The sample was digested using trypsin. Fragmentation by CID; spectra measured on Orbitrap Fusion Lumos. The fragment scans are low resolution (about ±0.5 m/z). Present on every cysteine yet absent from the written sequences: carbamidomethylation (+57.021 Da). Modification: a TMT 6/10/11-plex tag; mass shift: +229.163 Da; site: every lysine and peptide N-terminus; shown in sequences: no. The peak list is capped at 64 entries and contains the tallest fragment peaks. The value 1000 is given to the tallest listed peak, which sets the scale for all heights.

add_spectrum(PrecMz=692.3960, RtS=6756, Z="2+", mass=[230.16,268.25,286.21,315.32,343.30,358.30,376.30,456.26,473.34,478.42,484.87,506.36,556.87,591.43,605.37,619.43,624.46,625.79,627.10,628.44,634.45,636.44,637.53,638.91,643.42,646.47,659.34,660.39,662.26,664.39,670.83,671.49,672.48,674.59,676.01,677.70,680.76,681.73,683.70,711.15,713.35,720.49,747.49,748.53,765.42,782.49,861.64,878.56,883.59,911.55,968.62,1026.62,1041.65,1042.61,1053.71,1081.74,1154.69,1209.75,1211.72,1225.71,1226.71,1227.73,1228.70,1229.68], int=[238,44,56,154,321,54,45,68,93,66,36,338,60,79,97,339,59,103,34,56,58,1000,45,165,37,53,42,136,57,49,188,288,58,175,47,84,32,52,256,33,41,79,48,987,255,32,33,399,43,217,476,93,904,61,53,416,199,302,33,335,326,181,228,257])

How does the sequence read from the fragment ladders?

Precursor: m/z 692.3960; charge: 2+; neutral mass: 1382.777 Da.

Take water plus a proton (19.018) as the start and read the y series from the C-terminus:
y? 473.34: +454.32 = possibly K(+229.16) + P (order not shown)
y? 636.44: +163.10 = Y
y? 765.42: +128.98 = E
y? 878.56: +113.14 = L/I
y? 1041.65: +163.09 = Y
From: last y ion; to: whole peptide (MH+); difference: 342.13 = L/I with the terminal +229.16

We read the b series from the N-terminus, starting from a proton (1.007):
b1 343.30: +342.29 = L/I with the terminal +229.16
b2 506.36: +163.06 = Y
b3 619.43: +113.07 = L/I
b4 748.53: +129.10 = E
b5 911.55: +163.02 = Y
b6 968.62: +57.07 = G
b7 1081.74: +113.12 = L/I
b8 1209.75: +128.01 = Q
Mass difference, last b ion to MH+ minus H2O: 156.02 = R

Result: LYIEYGIQR, 1382.776 Da (calculated). Telling L from I takes more than these masses.

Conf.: 99%
Interpreted peaks: {"286.21": "y_2-NH3", "315.32": "a_1", "343.30": "b_1", "456.26": "y_4-NH3", "473.34": "y_4", "478.42": "a_2", "506.36": "b_2", "591.43": "a_3", "619.43": "b_3", "636.44": "y_5", "637.53": "y_5 isotope", "683.70": "precursor-H2O^2+", "720.49": "a_4", "747.49": "y_6-H2O", "748.53": "b_4", "765.42": "y_6", "878.56": "y_7", "883.59": "a_5", "911.55": "b_5", "968.62": "b_6", "1041.65": "y_8", "1042.61": "y_8 isotope", "1053.71": "a_7", "1081.74": "b_7", "1209.75": "b_8"}